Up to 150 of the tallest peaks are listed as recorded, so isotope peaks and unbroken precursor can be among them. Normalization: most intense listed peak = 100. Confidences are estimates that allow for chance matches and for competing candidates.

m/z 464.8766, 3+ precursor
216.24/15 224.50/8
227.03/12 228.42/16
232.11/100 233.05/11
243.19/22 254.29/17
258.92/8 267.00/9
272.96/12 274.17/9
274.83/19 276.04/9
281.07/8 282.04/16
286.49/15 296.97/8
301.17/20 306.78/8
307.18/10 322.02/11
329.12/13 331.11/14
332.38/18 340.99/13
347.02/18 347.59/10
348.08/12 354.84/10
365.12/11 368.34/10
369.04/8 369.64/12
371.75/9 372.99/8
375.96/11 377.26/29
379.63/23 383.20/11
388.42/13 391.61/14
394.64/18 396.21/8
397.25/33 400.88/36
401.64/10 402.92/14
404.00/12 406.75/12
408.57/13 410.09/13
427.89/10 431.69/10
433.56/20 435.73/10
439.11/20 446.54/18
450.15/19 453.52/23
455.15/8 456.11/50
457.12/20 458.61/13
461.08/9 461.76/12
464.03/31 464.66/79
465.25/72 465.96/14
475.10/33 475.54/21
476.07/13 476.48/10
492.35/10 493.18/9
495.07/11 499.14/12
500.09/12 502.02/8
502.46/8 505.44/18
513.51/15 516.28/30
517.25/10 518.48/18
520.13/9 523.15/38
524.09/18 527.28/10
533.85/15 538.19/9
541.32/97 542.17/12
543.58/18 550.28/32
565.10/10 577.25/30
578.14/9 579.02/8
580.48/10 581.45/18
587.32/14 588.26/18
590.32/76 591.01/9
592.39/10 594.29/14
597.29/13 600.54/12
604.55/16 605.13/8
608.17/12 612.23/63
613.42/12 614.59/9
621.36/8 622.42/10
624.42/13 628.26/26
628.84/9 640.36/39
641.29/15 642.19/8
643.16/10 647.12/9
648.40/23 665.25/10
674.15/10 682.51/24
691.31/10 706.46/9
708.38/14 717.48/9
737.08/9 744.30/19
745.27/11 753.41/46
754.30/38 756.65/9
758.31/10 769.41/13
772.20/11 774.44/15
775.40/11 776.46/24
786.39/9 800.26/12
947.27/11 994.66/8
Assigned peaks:
y2: 232.11
b4: 397.25
y8 2+: 455.15
y4: 475.10
b6: 541.32
b6 M+1: 542.17
b11 2+: 581.45
y5: 590.32
b7: 640.36
b7 M+1: 641.29
y6: 753.41
Candidate peptides:
1. HGSDSGVYDKDGR (prob. 0.99)
Theoretical neutral mass: 1391.6066 Da; Precursor mass error: +1.0 ppm; Intensity explained: 18%; Observed mass: 1391.608 Da; Order taken from the database: H1-D4, K10-D11, G12-R13

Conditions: This one is from Arabidopsis thaliana. The sample: genotype: DCS6 overexpression (YFP tag); treatment: immunoprecipitation bait DCS6 (YFP tag). Proteolysis was carried out with trypsin. Fragment spectra were generated by HCD and measured on Orbitrap Fusion. Fragments were measured at unit resolution, so match them within 0.5 m/z.